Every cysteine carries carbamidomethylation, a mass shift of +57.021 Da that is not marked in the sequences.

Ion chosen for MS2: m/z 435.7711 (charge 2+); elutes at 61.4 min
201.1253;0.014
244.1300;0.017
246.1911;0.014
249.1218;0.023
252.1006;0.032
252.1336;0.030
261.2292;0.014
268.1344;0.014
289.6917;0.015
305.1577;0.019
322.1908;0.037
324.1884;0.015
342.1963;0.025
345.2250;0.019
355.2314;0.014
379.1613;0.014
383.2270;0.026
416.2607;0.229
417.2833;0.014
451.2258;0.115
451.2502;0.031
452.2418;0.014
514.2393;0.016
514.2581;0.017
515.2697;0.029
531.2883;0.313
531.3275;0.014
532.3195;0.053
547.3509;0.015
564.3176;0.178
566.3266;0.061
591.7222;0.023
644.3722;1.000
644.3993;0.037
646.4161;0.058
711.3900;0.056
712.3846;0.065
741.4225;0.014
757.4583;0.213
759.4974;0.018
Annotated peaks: 416.2607 y3, 514.2581 y4-NH3, 531.2883 y4, 644.3722 y5, 757.4583 y6
Best candidate: LIIDIQR, very strong
Modifications: none | Mass error: -6.7 ppm | Intensity explained: 61% | Protein match: Mitochondrial import inner membrane translocase subunit tim50 (tim50, O13636) | Residues: 379-385 | Residues whose order the peaks leave open: I5-R7

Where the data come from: Sample species: Schizosaccharomyces pombe 927. Sample details: material: mitochondria; extract: anti-cMyc immunoprecipitate. Protease: trypsin. The mass spectrometer used for acquisition was timsTOF Pro.